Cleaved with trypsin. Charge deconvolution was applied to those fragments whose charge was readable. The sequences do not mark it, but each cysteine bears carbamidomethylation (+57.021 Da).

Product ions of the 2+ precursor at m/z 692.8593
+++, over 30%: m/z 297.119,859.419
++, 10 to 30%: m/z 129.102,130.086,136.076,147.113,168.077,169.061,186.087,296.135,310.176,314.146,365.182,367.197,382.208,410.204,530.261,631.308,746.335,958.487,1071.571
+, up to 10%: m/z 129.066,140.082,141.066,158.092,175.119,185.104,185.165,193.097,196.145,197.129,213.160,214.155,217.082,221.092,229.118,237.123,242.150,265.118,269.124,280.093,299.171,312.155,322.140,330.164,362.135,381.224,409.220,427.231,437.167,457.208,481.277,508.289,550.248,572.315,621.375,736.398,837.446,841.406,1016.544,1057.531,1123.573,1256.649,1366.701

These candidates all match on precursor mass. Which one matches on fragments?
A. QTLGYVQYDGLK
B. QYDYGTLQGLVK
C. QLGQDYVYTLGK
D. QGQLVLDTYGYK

D. Matched ions (b and y): 2 for A, 2 for B, 6 for C and 13 for D.

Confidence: secure
Labelled peaks:
* 147.113 = y1 +K
* 310.176 = y2 +Y
* 367.197 = y3 +G
* 530.261 = y4 +Y
* 631.308 = y5 +T
* 746.335 = y6 +D
* 859.419 = y7 +L
* 958.487 = y8 +V
* 1071.571 = y9 +L
* 1256.649 = y11 +GQ
* 186.087 = b2 +QG
* 314.146 = b3 +Q
* 427.231 = b4 +L
* 129.102 = y1-H2O
* 130.086 = y1-NH3
* 841.406 = y7-H2O
* 168.077 = b2-H2O
* 169.061 = b2-NH3
* 296.135 = b3-H2O
* 297.119 = b3-NH3
* 409.220 = b4-H2O
* 410.204 = b4-NH3
* 508.289 = b5-H2O
* 621.375 = b6-H2O
* 736.398 = b7-H2O
* 837.446 = b8-H2O
* 1057.531 = b10-H2O
* 158.092 = a2
* 185.165 = int(LV-CO)
* 193.097 = int(YG-CO)
* 213.160 = int(LV)
* 214.155 = int(QL-CO)
* 217.082 = int(DT)
* 221.092 = int(YG)
* 229.118 = int(LD)
* 237.123 = int(TY-CO)
* 242.150 = int(QL)
* 265.118 = int(TY)
* 299.171 = int(GQL)
* 312.155 = int(LDT-H2O)
* 322.140 = int(TYG)
* 330.164 = int(LDT)
* 437.167 = int(DTYG)
* 136.076 = immonium Y